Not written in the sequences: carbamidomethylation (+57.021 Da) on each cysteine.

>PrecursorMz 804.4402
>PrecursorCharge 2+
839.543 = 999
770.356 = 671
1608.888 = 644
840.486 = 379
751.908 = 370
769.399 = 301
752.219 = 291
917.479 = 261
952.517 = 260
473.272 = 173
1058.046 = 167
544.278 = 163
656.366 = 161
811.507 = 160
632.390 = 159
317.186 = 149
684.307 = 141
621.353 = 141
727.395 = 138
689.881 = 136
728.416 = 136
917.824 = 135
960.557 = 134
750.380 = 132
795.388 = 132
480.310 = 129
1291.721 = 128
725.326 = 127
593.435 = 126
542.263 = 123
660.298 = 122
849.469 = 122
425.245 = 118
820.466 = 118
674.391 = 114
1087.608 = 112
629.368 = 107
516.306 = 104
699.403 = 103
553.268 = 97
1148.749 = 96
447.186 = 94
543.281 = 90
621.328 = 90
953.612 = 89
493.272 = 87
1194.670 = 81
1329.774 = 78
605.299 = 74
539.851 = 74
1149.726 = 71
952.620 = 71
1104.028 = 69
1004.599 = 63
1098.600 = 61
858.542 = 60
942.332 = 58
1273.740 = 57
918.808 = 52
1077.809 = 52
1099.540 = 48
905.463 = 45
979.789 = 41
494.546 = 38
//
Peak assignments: y3 +K[+86.0368]M[+15.9949]L 493.272, y4 +Q 621.328, y7 +ALF 952.517, b5 543.281, b6 +I 656.366, b7 +A 727.395, b8 +L 840.486, b10-NH3 1098.600, a7 699.403
Sequences that fit:
* KVDEAIALFQK[+86.0368]M[+15.9949]L: 0.40
Neutral mass: 1606.866 Da

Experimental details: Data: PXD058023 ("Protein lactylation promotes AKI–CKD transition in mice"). The sample was taken from Mus musculus. Sample conditions: material: kidney. Protease: trypsin. Recorded on timsTOF Pro. Where isotope peaks gave a fragment's charge, it was converted to its singly charged m/z.